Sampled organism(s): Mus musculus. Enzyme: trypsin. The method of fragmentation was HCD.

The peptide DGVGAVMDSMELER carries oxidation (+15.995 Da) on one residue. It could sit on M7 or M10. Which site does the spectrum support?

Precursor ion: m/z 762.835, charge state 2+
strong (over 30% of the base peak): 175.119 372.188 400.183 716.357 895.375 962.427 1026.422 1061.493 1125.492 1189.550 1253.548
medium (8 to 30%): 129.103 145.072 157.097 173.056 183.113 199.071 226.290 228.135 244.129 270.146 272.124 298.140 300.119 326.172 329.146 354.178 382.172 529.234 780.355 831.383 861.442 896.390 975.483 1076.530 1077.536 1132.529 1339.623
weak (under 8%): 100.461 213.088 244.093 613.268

The site turns out to be M10: DGVGAVMDSM[Oxidation]ELER. A fit to y6 at 780.355 and y7 at 895.375 is obtained with M10 and not with M7.

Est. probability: 99%
Explained peaks:
* 962.43 = y8-CH4SO
* 1026.42 = y8
* 1189.55 = y11-CH4SO
* 1061.49 = y9-CH4SO
* 1125.49 = y9
* 1253.55 = y11
* 895.38 = y7
* 400.18 = b5
* 175.12 = y1
* 716.36 = y6-CH4SO
* 372.19 = a5
* 157.10 = internal GV
* 831.38 = y7-CH4SO
* 173.06 = b2
* 228.14 = internal VGA
* 129.10 = internal GV-CO
* 780.36 = y6
* 329.15 = b4
* 1132.53 = y10-CH4SO
* 244.13 = a3
* 382.17 = b5-H2O
* 272.12 = b3